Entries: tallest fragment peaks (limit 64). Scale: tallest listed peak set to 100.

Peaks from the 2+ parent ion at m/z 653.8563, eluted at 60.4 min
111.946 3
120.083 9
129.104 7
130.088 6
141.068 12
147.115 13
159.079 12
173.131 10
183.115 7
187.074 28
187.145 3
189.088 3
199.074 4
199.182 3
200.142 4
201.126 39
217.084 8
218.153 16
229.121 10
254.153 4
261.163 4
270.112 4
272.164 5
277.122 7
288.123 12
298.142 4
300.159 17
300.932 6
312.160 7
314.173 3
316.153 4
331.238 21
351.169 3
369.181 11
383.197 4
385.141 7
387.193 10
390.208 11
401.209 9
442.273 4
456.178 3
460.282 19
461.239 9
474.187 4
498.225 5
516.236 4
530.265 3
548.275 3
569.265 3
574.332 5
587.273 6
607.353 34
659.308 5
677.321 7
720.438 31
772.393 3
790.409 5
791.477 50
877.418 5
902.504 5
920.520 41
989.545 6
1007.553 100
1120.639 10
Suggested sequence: ADISEALFELAK - 0.99
Modifications: none; Formula: C59H95N13O20; Calculated monoisotopic mass: 1305.6816 Da; Precursor error: +12.6 ppm; Explained intensity: 83%; Bond coverage: 10 of 11; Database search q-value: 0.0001; Measured neutral mass: 1305.698 Da; Stretches of unproven order: A1-D2
Fragment assignments: 120.083: imm(F), 129.104: y1-H2O, 130.088: y1-NH3, 147.115: y1, 159.079: a2, 187.074: b2, 189.088: internal SE-CO, 199.074: internal SE-H2O, 200.142: y2-H2O, 201.126: y2-NH3, 217.084: internal SE, 218.153: y2, 229.121: internal DI, 261.163: internal LF, 270.112: internal SEA-H2O, 272.164: a3, 277.122: internal FE, 288.123: internal SEA, 298.142: internal DIS-H2O, 300.159: b3, 314.173: internal EAL, 316.153: internal DIS, 331.238: y3, 369.181: b4-H2O, 387.193: b4, 390.208: internal LFE, 401.209: internal ISEA, 442.273: y4-H2O, 460.282: y4, 498.225: b5-H2O, 516.236: b5, 569.265: b6-H2O, 587.273: b6, 607.353: y5, 720.438: y6, 791.477: y7, 902.504: y8-H2O, 920.520: y8, 989.545: y9-H2O, 1007.553: y9, 1120.639: y10

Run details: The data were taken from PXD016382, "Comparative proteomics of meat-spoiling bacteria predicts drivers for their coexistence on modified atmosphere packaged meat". Recorded for this sample: material: bacterial cells; medium: meat simulation medium; time: exponential growth phase. Enzyme used for proteolysis: trypsin. The instrument was Q Exactive HF-X, and the fragmentation method was HCD.